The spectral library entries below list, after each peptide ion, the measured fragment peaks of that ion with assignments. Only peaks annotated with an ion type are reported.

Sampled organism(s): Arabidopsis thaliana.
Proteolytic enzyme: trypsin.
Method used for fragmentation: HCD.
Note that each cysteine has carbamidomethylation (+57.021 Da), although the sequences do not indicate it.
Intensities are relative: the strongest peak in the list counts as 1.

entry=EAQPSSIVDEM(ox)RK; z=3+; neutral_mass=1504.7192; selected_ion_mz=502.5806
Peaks
129.102 [0.35] [y1-H2O]
130.087 [0.10] [y1-NH3]
147.113 [0.24] [y1]
173.092 [0.38] [a2]
183.076 [0.81] [b2-H2O]
254.114 [0.38] [internal-PSS-H2O]
272.124 [0.38] [internal-PSS]
311.135 [0.33] [b3-H2O]
385.209 [0.25] [internal-PSSI]
397.198 [0.21] [y6++]
450.246 [0.15] [y3]
453.741 [0.16] [y7++]
508.770 [0.21] [y9-CH4SO++]
515.295 [0.29] [y4-CH4SO]
540.772 [0.40] [y9++]
557.295 [0.25] [y10-CH4SO++]
579.292 [0.30] [y4]
589.299 [0.19] [y10++]
589.805 [0.20] [y10++ isotope]
630.323 [0.62] [y5-CH4SO]
644.317 [0.14] [y11-H2O++]
644.815 [0.16] [y11-NH3++]
694.320 [0.66] [y5]
729.388 [1.00] [y6-CH4SO]
775.384 [0.13] [y6-H2O]
793.386 [0.78] [y6]
906.473 [0.21] [y7]
929.505 [0.42] [y8-CH4SO]
993.507 [0.21] [y8]
1016.533 [0.60] [y9-CH4SO]
1080.527 [0.32] [y9]
Posterior probability: 99%